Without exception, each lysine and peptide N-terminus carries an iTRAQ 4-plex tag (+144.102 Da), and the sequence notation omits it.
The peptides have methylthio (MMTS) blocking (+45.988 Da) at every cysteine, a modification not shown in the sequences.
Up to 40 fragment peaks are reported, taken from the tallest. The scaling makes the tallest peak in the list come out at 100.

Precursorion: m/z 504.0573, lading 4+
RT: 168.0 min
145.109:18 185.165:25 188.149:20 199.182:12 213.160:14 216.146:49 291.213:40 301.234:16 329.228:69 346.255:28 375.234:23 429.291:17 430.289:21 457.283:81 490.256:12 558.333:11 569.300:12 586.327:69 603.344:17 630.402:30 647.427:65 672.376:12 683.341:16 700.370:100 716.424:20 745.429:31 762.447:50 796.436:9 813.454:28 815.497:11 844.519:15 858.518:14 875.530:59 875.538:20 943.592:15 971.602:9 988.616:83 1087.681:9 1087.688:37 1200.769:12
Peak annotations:
| m/z | ion |
|---|---|
| 291.21 | y1 |
| 647.43 | y4 |
| 762.45 | y5 |
| 875.54 | y6 |
| 988.62 | y7 |
| 1087.69 | y8 |
| 1200.77 | y9 |
| 216.15 | b1 |
| 329.23 | b2 |
| 457.28 | b3 |
| 586.33 | b4 |
| 700.37 | b5 |
| 813.45 | b6 |
| 430.29 | y2-NH3 |
| 630.40 | y4-NH3 |
| 745.43 | y5-NH3 |
| 858.52 | y6-NH3 |
| 971.60 | y7-NH3 |
| 569.30 | b4-NH3 |
| 683.34 | b5-NH3 |
| 188.15 | a1 |
| 301.23 | a2 |
| 429.29 | a3 |
| 558.33 | a4 |
| 672.38 | a5 |
| 185.17 | int. LV-CO |
| 213.16 | int. LV |
| 145.11 | intact tag |
Peptide: ALQENLLVLIDSLRK, probability 0.99
Mods: only the fixed ones | Matched intensity: 81% | Protein: Large ribosomal subunit protein uL1 (rplA, B5ELW9) | Protein positions: 184-198 | Measured neutral mass: 2012.200 Da | Residues the ladder does not order: S12-R14

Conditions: organism=Acidithiobacillus ferrooxidans ATCC 53993. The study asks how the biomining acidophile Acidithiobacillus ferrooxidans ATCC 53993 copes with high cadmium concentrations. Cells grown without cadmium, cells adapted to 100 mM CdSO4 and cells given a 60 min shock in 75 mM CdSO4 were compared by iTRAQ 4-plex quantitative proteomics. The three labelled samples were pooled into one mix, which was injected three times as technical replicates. Sample conditions: strain: ATCC 53993; material: cells; itraq mix: control (114), adapted to 100 mM CdSO4 (115), 60 min shock in 75 mM CdSO4 (116). Cleaved with trypsin. The mass spectrometer used for acquisition was TripleTOF 5600.